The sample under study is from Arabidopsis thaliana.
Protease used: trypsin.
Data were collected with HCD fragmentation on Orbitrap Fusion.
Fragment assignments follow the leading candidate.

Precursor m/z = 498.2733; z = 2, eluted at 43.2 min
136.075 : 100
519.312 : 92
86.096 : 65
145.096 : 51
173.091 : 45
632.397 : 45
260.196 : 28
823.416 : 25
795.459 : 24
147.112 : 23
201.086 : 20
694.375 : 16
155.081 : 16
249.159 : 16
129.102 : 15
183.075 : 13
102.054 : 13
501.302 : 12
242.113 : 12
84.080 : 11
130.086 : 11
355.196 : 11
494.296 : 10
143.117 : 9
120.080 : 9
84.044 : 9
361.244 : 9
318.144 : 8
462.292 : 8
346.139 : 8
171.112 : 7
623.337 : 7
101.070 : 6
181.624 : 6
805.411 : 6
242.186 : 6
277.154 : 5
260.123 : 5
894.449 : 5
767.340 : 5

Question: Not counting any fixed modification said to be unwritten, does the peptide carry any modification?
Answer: Nope.

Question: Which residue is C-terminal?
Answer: Lysine, i.e. K.

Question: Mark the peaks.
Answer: {"y1 +K": 147.112, "y2 +I": 260.196, "y3 +T": 361.244, "y4 +T": 462.292, "y5 +G": 519.312, "y6 +L": 632.397, "y7 +Y": 795.459, "b2 +EA": 201.086, "y1-H2O": 129.102, "y1-NH3": 130.086, "y2-H2O": 242.186, "y5-H2O": 501.302, "b2-H2O": 183.075, "b3-H2O": 346.139, "a1": 102.054, "a2": 173.091, "LG-CO internal": 143.117, "LG internal": 171.112, "GTT-H2O internal": 242.113, "YL-CO internal": 249.159, "GTT internal": 260.123, "YL internal": 277.154, "imm E-H2O": 84.044, "imm K-NH3": 84.080, "imm L/I": 86.096, "imm Y": 136.075}

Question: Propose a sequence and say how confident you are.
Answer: EAYLGTTIK
Match confidence: firm, 99%

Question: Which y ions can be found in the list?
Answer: y1, y2, y3, y4, y5, y6 and y7.

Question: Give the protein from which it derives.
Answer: Heat shock 70 kDa protein 3 (HSP70-3, O65719), residues 136 to 144.

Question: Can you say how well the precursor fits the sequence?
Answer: Referenced to the computed m/z of 498.2740, the error is -1.5 ppm.